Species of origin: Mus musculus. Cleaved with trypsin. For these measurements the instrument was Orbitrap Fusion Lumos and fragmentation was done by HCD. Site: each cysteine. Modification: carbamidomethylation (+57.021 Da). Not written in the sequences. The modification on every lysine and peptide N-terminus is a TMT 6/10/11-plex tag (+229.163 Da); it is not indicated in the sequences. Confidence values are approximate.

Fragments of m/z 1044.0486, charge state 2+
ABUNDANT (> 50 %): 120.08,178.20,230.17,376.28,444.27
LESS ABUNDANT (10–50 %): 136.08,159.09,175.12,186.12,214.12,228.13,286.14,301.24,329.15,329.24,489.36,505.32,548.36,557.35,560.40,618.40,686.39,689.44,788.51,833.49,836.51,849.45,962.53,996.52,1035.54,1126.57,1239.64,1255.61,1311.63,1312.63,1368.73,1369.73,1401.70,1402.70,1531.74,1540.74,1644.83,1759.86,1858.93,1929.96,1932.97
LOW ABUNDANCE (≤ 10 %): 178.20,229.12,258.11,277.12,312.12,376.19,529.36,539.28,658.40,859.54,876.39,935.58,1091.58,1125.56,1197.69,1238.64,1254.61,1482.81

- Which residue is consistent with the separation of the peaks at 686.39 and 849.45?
  Observed difference: 163.06. Matching residue: tyrosine (Y). Residue mass: 163.06.

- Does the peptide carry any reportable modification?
  Negative.

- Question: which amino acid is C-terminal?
  Arginine (R).

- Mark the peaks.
  230.17 = whole tag, 444.27 = b2, 120.08 = imm. F, 686.39 = b4, 175.12 = y1, 833.49 = y7, 849.45 = b5, 1312.63 = b9 isotope, 329.24 = b1, 301.24 = a1, 1311.63 = b9, 557.35 = b3, 996.52 = b6, 548.36 = y4, 962.53 = y8, 1255.61 = b8 isotope, 136.08 = imm. Y, 1035.54 = p-NH3++, 1401.70 = y11, 286.14 = int EGV, 376.19 = int VEF, 658.40 = a4, 1091.58 = y9, 1254.61 = b8, 529.36 = a3, 1125.56 = b7, 1238.64 = y10

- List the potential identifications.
  - VDLEYFEEGVEFLLR: 0.99

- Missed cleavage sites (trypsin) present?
  There are none.